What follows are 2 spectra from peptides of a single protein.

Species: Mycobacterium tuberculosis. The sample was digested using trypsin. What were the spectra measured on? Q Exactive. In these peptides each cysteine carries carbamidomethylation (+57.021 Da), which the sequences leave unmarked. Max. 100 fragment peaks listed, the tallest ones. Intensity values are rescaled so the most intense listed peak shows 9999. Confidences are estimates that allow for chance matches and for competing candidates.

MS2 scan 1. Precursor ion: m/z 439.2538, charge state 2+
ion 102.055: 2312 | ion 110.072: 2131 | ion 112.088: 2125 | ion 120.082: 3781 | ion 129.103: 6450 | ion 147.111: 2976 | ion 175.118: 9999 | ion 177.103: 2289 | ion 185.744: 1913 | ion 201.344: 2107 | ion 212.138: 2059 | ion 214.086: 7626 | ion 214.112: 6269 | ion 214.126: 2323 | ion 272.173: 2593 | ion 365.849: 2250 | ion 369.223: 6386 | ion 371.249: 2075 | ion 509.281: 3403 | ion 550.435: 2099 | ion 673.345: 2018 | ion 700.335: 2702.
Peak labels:
Imm-R-NH3 112.088
y1 175.118
y2 272.173
y3 369.223
b4 509.281
Sequence: (pyro)-QQLRPPR (fairly confident)

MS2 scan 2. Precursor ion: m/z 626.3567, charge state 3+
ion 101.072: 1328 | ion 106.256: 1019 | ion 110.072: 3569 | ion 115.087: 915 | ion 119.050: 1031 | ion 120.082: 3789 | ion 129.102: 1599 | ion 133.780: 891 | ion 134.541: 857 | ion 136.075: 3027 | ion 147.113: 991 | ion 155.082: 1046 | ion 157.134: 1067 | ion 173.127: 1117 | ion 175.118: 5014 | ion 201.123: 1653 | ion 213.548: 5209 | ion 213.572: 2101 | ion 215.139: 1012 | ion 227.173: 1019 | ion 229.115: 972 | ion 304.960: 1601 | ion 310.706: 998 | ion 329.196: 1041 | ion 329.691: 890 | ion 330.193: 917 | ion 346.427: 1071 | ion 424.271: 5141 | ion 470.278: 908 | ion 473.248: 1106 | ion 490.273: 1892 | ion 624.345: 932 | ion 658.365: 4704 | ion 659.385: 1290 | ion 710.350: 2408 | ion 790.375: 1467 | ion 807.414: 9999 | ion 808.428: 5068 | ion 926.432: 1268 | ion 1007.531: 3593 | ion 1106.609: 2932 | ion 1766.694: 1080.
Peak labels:
Imm-H 110.072
Imm-F 120.082
Imm-Y 136.075
PG internal 155.082
SL-CO internal 173.127
y1 175.118
SL internal 201.123
b6(2+) 329.691
b4 424.271
b9-H2O(2+) 470.278
y4-NH3 473.248
y4 490.273
b6 658.365
y6 710.350
y7-NH3 790.375
y7 807.414
y9 1007.531
y10 1106.609
Sequence: RPAVPHLVSLPGYPFAR (confident)

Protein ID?
Phenolphthiocerol/phthiocerol polyketide synthase subunit E (ppsE, P9WQE1).

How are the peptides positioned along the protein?
QQLRPPR (758-764), RPAVPHLVSLPGYPFAR (874-890).

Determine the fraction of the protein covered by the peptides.
24 of the 1488 residues, or 2%.